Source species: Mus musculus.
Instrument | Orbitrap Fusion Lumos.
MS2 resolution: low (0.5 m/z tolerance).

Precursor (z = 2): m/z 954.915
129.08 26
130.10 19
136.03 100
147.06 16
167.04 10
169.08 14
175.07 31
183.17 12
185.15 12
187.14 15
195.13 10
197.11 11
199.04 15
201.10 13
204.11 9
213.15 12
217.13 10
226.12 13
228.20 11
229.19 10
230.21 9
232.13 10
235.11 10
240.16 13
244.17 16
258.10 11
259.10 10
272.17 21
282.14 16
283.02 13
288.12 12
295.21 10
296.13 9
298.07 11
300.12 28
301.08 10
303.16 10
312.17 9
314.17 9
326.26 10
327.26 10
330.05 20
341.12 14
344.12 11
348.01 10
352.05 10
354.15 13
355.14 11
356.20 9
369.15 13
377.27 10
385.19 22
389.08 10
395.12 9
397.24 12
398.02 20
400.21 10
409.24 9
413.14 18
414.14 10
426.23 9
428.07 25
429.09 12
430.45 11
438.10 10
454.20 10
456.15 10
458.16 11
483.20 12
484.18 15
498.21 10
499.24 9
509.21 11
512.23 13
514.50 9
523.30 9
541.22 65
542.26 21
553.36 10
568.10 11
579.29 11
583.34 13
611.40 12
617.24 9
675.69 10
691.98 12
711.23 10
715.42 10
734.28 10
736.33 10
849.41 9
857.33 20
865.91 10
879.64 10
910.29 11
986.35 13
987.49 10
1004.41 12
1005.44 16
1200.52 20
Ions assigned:
* 175.07 = y(1)
* 272.17 = y(2)
* 541.22 = y(5)
* 986.35 = y(9)
* 1200.52 = y(11)
* 283.02 = b(2)
* 398.02 = b(3)
* 426.23 = y(4)-H2O
* 523.30 = y(5)-H2O
* 300.12 = b(3)-H3PO4
* 413.14 = b(4)-H3PO4
* 512.23 = b(5)-H3PO4
* 542.26 = y(5) 13C
* 987.49 = y(9) 13C
Call: S[+79.9663]DDLVVDVSNEDPATPR - high, 98%
Modifications: phosphorylation on S1 | Formula: C75H122N21O35P | Theoretical neutral mass: 1907.8150 Da | From protein: Transducin-like enhancer protein 3 (Tle3, Q08122) | Location: 245-261 | Neutral mass: 1907.815 Da | Order taken from the database: S1-D2, L4-V6, D7-V8, S9-D12, P13-T15